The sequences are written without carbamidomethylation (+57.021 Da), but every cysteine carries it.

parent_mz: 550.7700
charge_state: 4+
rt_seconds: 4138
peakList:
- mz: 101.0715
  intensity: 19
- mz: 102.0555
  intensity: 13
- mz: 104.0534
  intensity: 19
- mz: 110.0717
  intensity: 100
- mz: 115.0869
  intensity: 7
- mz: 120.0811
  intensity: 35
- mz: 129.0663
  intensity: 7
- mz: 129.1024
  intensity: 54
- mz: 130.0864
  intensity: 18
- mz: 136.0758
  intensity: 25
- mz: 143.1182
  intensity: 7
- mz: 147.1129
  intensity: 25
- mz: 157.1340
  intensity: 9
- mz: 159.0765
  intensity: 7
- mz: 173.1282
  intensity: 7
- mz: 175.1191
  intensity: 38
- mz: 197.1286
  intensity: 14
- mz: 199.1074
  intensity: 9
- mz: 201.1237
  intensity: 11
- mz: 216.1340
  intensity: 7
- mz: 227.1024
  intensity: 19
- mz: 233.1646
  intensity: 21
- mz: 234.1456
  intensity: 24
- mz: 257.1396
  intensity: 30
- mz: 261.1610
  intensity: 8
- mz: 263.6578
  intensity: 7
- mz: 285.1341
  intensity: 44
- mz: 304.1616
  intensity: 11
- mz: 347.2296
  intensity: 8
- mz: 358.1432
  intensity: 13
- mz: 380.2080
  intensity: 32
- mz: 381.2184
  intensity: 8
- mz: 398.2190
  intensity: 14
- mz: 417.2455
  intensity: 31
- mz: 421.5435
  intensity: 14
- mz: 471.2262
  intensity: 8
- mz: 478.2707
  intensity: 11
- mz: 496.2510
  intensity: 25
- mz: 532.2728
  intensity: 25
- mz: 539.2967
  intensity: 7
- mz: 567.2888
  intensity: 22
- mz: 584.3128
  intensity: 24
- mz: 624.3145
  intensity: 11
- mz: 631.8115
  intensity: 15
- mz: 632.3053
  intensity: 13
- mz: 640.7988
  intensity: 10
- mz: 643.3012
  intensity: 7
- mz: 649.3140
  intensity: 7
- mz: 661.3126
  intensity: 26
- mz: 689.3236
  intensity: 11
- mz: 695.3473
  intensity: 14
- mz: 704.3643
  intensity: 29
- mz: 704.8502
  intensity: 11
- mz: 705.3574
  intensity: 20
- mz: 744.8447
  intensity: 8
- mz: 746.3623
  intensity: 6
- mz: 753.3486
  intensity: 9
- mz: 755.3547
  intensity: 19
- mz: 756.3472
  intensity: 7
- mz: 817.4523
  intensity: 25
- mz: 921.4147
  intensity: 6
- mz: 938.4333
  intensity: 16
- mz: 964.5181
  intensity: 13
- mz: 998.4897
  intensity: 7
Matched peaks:
175.1191 → y1
304.1616 → y2
417.2455 → y3
532.2728 → y4
661.3126 → y5
631.8115 → y10++
421.5435 → y10+++
689.3236 → y11++
753.3486 → y12++
496.2510 → b4
567.2888 → b5
695.3473 → b6
938.4333 → b8
640.7988 → b11++
704.8502 → b12++
643.3012 → y5-H2O
744.8447 → y12-NH3++
921.4147 → b8-NH3
197.1286 → a2
539.2967 → a5
101.0715 → imm. Q
102.0555 → imm. E
104.0534 → imm. M
Leading candidate: [Gln->pyro-Glu]-QLRDAQQDARDKMEDIER
ID confidence: highly likely, 90%
Mods: cyclisation to pyroglutamate on the N-terminus
Formula: C88H146N30O34S
Calculated monoisotopic mass: 2199.0338 Da
Protein: Structural maintenance of chromosomes protein 3 (SMC3, Q9UQE7)
Protein positions: 255-272
Precursor neutral mass: 2199.051 Da

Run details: The biological source of the sample is Homo sapiens. The peptides come from proteins digested with trypsin. Fragment ions were generated by HCD.